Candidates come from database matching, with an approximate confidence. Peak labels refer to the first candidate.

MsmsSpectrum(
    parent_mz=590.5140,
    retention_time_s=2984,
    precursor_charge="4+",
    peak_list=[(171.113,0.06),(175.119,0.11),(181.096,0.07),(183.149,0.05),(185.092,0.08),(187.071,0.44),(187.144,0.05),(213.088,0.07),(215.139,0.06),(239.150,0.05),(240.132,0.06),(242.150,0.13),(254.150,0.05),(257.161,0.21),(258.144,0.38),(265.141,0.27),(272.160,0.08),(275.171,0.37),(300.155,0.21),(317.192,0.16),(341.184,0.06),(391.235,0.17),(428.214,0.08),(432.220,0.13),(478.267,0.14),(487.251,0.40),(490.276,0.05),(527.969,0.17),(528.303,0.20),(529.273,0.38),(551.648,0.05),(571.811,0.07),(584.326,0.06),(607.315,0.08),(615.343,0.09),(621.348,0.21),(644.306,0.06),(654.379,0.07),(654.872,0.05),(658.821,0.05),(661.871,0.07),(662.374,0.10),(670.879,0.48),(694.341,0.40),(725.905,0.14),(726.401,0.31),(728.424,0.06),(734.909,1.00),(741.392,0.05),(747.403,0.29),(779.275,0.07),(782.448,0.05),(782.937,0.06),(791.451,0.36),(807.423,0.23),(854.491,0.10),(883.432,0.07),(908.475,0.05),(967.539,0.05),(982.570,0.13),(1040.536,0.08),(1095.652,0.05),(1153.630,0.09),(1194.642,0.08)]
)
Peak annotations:
y1: 175.119
y3: 317.192
y4: 432.220
y5: 529.273
y5²⁺: 265.141
y6: 644.306
b2: 171.113
b3: 258.144
b3-H2O: 240.132
Likeliest peptide: GISCM(+15.99)NTTLSESPFKCDPDAAR (0.90)
Calculated mass: 2358.0290 Da; Mass error: -0.9 ppm; Matched intensity: 16%; Cleavages seen: 7 of 21; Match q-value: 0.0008; Protein match: Inorganic pyrophosphatase (PPA1, Q15181); Residues: 239-260; Taxon: Homo sapiens
Apparently also in the isolation window: DAIQVVREELKPDQK (3+), giving b2 187.071, y2 275.171, b3 300.155, b4 428.214, y4 487.251, y5 615.343, b7 782.448, b9 1040.536

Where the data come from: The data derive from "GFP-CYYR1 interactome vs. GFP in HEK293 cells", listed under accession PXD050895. In terms of species, the sample is from Homo sapiens. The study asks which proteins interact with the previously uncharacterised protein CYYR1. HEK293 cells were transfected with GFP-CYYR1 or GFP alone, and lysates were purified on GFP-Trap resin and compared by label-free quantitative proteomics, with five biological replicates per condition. Sample details: strain: HEK293; material: cell lysate; extract: GFP-Trap affinity pull-down. For digestion, trypsin was used. Tandem mass spectra were obtained on Q Exactive HF-X by means of HCD fragmentation.